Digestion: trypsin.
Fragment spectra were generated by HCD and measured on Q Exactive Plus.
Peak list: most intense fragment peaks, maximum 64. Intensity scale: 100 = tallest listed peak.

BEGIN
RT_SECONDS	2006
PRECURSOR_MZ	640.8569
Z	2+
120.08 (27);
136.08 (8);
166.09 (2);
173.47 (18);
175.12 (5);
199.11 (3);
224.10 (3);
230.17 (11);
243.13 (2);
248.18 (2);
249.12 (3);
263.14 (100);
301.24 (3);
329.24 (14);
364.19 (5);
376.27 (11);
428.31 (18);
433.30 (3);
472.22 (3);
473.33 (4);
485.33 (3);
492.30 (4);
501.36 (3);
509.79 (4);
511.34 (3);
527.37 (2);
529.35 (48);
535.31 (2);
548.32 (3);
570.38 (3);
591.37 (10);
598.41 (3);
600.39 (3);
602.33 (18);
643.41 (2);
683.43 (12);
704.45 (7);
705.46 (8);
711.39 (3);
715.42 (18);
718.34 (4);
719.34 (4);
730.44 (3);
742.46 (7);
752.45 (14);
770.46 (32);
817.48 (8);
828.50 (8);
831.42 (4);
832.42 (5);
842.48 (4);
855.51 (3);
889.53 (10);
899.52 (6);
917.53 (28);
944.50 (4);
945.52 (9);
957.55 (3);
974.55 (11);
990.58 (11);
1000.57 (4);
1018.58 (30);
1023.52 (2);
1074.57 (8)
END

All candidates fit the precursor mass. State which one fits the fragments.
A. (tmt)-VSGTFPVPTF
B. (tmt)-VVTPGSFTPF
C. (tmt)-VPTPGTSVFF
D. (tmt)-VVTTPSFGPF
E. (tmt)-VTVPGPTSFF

B, peptide (tmt)-VVTPGSFTPF. Series b and y, matched ions: 4 for A, 10 for B, 2 for C, 6 for D and 4 for E.

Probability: 99%
Peaks accounted for: 263.14 (y(2)) | 529.35 (b(3)) | 770.46 (b(6)) | 1018.58 (b(8)) | 917.53 (b(7)) | 120.08 (imm. F) | 428.31 (b(2)) | 329.24 (b(1)) | 752.45 (b(6)-H2O) | 683.43 (b(5)) | 230.17 (tag ion) | 990.58 (a(8)) | 889.53 (a(7)) | 742.46 (a(6)) | 899.52 (b(7)-H2O) | 364.19 (y(3)) | 1000.57 (b(8)-H2O) | 301.24 (a(1)) | 199.11 (int. TP) | 501.36 (a(3)) | 511.34 (b(3)-H2O) | 249.12 (int. FT) | 166.09 (y(1))